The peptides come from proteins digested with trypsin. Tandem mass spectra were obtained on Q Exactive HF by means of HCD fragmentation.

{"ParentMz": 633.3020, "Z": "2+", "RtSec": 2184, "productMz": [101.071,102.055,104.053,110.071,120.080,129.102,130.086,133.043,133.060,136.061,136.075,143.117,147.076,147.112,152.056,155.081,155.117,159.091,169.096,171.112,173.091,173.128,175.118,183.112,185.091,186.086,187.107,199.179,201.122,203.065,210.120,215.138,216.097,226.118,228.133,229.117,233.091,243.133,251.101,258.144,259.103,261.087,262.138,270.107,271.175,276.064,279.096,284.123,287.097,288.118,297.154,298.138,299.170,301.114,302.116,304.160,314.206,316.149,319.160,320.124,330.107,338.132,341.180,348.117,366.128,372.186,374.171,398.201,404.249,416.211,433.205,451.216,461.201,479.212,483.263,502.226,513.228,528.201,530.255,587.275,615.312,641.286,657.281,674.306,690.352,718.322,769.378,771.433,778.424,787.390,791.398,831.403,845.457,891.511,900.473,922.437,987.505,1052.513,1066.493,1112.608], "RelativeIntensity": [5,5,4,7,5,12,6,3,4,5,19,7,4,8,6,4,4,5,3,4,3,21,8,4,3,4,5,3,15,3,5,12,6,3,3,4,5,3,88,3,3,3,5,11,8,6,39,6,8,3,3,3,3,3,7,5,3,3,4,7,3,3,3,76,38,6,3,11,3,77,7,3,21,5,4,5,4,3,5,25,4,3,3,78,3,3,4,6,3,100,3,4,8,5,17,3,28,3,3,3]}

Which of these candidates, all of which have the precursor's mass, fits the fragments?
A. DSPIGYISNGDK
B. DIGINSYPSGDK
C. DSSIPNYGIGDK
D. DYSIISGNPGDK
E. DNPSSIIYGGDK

Option D: DYSIISGNPGDK. Matching b and y ions: 5 for A, 4 for B, 4 for C, 13 for D and 3 for E.

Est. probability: 99%
Labelled peaks: [(129.102, "y1-H2O"), (130.086, "y1-NH3"), (136.075, "Y immonium"), (147.112, "y1"), (155.081, "int(PG)"), (173.128, "int(SI-CO)"), (183.112, "int(SI-H2O)"), (201.122, "int(SI)"), (251.101, "a2"), (258.144, "int(ISG)"), (259.103, "int(SGN)"), (261.087, "b2-H2O"), (262.138, "y2"), (270.107, "int(PGD)"), (279.096, "b2"), (314.206, "int(SII)"), (319.160, "y3"), (338.132, "a3"), (348.117, "b3-H2O"), (366.128, "b3"), (372.186, "int(ISGN)"), (398.201, "y4-H2O"), (416.211, "y4"), (451.216, "a4"), (461.201, "b4-H2O"), (479.212, "b4"), (513.228, "y5-NH3"), (530.255, "y5"), (587.275, "y6"), (657.281, "y7-NH3"), (674.306, "y7"), (769.378, "y8-H2O"), (787.390, "y8"), (900.473, "y9"), (987.505, "y10")]